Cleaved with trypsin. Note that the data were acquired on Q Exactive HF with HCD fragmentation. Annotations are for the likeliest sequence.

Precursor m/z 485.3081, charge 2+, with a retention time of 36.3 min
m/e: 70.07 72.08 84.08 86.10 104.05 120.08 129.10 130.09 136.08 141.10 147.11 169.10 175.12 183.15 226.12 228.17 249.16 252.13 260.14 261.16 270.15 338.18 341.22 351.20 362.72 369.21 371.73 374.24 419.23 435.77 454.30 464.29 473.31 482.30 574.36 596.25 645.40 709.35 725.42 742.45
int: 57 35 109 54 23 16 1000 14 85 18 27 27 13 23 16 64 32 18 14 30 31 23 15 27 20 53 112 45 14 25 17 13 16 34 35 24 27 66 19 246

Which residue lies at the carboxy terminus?
K, that is, lysine.

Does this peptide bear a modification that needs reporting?
No, none.

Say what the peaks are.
{"70.07": "imm(P)", "72.08": "imm(V)", "84.08": "imm(K-NH3)", "86.10": "imm(L/I)", "129.10": "y1-H2O", "130.09": "y1-NH3", "147.11": "y1", "228.17": "b2", "249.16": "b5++", "252.13": "internal PAT-H2O", "261.16": "y2", "270.15": "internal PAT", "362.72": "y7-H2O++", "369.21": "internal PATV", "371.73": "y7++", "374.24": "y3", "435.77": "y8++", "473.31": "y4", "482.30": "internal PATVL", "574.36": "y5", "645.40": "y6", "725.42": "y7-NH3", "742.45": "y7"}

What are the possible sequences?
VKPATVLNK
Certainty: very high
Runners-up: none found

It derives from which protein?
Ribosomal subunit interface protein (raiA, D8DU26), residues 44 to 52.

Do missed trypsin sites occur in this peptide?
None present.

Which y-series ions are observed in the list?
y1, y2, y3, y4, y5, y6, y7 and y8.

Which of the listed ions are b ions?
b2 and b5.